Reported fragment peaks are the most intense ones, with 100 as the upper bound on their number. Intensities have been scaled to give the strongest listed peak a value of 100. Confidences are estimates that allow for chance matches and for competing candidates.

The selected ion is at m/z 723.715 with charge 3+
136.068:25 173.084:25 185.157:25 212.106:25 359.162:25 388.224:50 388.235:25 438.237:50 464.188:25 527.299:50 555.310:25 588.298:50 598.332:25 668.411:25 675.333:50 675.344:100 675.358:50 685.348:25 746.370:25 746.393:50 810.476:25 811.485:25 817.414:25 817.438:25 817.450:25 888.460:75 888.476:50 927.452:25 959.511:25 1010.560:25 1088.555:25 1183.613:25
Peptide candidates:
#1 VLAAAELAAAEAEAAAASAEAAAR	0.90
Formula: C91H153N27O34 | Bond coverage: 8 of 23 | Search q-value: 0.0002 | Protein: Uncharacterized protein (CHLRE_10g421200v5, A8ICQ7) | Protein positions: 222-245 | Protein's organism: Chlamydomonas reinhardtii | Stretches of unproven order: V1-E6, L7-A9, A10-E11, A12-A14, S18-E20, A21-R24
Peak annotations: 675.344 (y7), 888.460 (y10), 388.235 (y4), 555.310 (b6), 746.370 (y8), 810.476 (b9), 811.485 (b9 13C), 817.414 (y9), 1010.560 (b11)

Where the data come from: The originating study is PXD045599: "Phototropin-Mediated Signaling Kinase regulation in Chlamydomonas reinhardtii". Species: Chlamydomonas reinhardtii. The digesting enzyme was trypsin. The instrument was TripleTOF 5600.